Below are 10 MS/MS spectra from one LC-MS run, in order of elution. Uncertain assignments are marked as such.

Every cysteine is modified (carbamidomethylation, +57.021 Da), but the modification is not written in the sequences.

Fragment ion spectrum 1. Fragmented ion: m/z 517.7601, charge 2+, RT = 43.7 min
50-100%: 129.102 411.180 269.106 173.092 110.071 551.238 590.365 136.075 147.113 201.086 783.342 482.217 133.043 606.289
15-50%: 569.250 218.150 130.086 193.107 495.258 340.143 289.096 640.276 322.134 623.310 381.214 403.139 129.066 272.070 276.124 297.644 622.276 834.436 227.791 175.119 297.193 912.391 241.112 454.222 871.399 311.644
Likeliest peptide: AEEDPAKFK [fairly confident]
Peak annotations:
129.102,y1-18
130.086,y1-17
147.113,y1
173.092,a2
201.086,b2
297.193,PAK internal
590.365,y5
834.436,y7
871.399,b8-17
Probable co-eluting peptide: HMAAASAECQNYAK [z=3] - y2 218.150, b2 269.106, b3 340.143, y3 381.214, b4 411.180, b5 482.217, y4 495.258, b6 569.250, y5 623.310, y6 783.342, y7 912.391

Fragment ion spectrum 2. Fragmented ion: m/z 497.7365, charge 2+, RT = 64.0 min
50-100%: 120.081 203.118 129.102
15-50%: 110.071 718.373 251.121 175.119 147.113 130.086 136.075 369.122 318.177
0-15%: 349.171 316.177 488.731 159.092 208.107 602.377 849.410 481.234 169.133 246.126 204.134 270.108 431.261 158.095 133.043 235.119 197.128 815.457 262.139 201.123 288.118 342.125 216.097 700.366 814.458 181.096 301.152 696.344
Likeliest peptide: QPCIFSDK [fairly confident]
Peak annotations:
120.081,imm F
129.102,y1-18
130.086,y1-17
133.043,imm C(cam)
147.113,y1
208.107,b2-18
262.139,y2
349.171,y3
369.122,b3-17
488.731,p-18^2

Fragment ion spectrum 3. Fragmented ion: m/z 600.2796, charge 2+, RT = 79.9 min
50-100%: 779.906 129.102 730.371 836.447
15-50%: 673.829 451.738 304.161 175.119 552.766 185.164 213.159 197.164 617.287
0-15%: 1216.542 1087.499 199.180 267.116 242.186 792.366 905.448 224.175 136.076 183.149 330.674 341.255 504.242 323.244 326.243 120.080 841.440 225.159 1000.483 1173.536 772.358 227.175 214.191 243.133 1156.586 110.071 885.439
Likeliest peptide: MYLCLSQER [fairly confident]
Peak annotations:
136.076,imm Y
175.119,y1
267.116,a2
304.161,y2
792.366,y6
905.448,y7

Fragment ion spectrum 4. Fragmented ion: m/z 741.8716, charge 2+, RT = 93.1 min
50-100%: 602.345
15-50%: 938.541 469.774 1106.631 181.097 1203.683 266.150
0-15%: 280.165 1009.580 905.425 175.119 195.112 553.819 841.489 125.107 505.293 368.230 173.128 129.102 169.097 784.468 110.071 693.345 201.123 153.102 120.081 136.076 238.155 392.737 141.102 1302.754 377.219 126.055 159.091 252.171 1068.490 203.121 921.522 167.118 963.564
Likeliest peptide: LSLTYPDAHYFR [fairly confident]
Peak annotations:
110.071,imm H
120.081,imm F
136.076,imm Y
173.128,a2
175.119,y1
201.123,b2
693.345,y5
905.425,y7
1068.490,y8

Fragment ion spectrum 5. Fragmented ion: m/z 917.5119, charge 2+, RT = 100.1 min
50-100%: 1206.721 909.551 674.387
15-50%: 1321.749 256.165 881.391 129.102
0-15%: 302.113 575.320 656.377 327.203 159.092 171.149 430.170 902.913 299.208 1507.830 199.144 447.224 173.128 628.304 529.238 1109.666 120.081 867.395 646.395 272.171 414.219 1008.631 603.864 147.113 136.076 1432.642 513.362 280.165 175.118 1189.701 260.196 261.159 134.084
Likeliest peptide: VVGAWDPTVPVAEIKPR [confident]
Peak annotations:
159.092,imm W
171.149,a2
175.118,y1
199.144,b2
256.165,b3
272.171,y2
299.208,a4
302.113,WD internal
327.203,b4
430.170,GAWD internal
603.864,y11^2
628.304,b6
909.551,y8
1109.666,y10
1189.701,y11-17
1206.721,y11
1321.749,y12
1507.830,y13

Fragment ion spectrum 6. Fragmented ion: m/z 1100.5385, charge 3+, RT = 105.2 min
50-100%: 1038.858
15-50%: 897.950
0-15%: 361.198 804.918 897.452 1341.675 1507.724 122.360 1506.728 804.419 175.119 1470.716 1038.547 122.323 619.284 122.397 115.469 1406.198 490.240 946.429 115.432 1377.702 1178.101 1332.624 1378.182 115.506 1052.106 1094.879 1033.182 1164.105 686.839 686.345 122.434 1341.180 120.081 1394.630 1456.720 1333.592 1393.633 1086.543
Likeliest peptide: ADFREPNAQVSRPIPDIGGGYIPTEEEWR [fairly confident]
Peak annotations:
120.081,imm F
175.119,y1
361.198,y2
490.240,b4
619.284,b5
686.345,b12^2
897.452,b16^2
897.950,b16^2 M+1
946.429,y7
1086.543,y19^2
1094.879,p-17^3
1341.180,b25^2
1393.633,y12
1394.630,y12 M+1
1506.728,y13
1507.724,y13 M+1

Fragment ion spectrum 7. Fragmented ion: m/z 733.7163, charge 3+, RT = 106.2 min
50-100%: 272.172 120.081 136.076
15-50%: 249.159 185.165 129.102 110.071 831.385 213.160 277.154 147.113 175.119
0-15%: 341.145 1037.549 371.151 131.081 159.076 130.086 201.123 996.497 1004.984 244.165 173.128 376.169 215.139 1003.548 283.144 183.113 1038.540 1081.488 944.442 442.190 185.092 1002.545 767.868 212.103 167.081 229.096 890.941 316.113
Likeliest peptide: LYEPDQLQELKIDNLDPR [tentative]
Peak annotations:
136.076,imm Y
175.119,y1
249.159,a2
272.172,y2
277.154,b2
341.145,PDQ internal

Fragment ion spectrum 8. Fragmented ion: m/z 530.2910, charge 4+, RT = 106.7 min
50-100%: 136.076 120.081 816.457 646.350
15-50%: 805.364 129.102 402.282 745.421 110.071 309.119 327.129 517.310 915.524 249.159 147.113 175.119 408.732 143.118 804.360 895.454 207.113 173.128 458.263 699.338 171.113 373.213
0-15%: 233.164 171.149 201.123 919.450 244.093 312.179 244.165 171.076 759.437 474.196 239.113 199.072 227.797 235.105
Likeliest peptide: ESQFLKEELVVAVEDVRK [fairly confident]
Peak annotations:
120.081,imm F
129.102,y1-18
143.118,VA-28 internal
147.113,y1
171.113,VA internal
199.072,b2-18
327.129,b3-18
373.213,y6^2
402.282,y3
408.732,y7^2
458.263,y8^2
474.196,b4-18
517.310,y4
646.350,y5
745.421,y6
816.457,y7
915.524,y8

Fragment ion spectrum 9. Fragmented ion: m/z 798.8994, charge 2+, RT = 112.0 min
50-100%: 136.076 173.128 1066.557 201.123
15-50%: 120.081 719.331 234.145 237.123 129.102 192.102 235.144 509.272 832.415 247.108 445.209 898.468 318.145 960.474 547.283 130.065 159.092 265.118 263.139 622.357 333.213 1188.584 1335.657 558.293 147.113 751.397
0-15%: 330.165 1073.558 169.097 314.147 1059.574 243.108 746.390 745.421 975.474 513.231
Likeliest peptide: SLESNPAFEIFQSK [confident]
Peak annotations:
120.081,imm F
129.102,y1-18
147.113,y1
173.128,a2
201.123,b2
234.145,y2
330.165,b3
445.209,PAFE internal
509.272,y4
513.231,b5-18
558.293,PAFEI internal
622.357,y5
751.397,y6
898.468,y7
1066.557,y9

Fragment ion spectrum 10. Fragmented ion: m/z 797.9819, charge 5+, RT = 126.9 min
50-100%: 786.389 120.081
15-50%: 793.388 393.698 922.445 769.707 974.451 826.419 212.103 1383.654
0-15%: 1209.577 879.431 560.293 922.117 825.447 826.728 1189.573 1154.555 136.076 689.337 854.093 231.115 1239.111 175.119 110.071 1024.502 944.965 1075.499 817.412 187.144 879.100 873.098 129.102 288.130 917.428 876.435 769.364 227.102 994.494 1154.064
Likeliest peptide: ERPEISLPSDFEHTIHVGFDAVTGEFTGMPEQWAR [confident]
Peak annotations:
110.071,imm H
120.081,imm F
175.119,y1
227.102,PE internal
393.698,y6^2
560.293,y4
689.337,y5
769.364,b13^2
769.707,b20^3
786.389,y6
793.388,b21^3
825.447,b7
876.435,b15^2
879.100,b24^3
879.431,b24^3 M+1
917.428,y7
922.117,b25^3
922.445,b25^3 M+1
944.965,b16^2
974.451,y8
994.494,b17^2
1075.499,y9
1154.064,b20^2
1189.573,b21^2
1239.111,b22^2
1383.654,b12-17

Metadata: Source species: Mus musculus. Cleaved with trypsin. The instrument in this experiment was Orbitrap Exploris 480; ions were fragmented by HCD.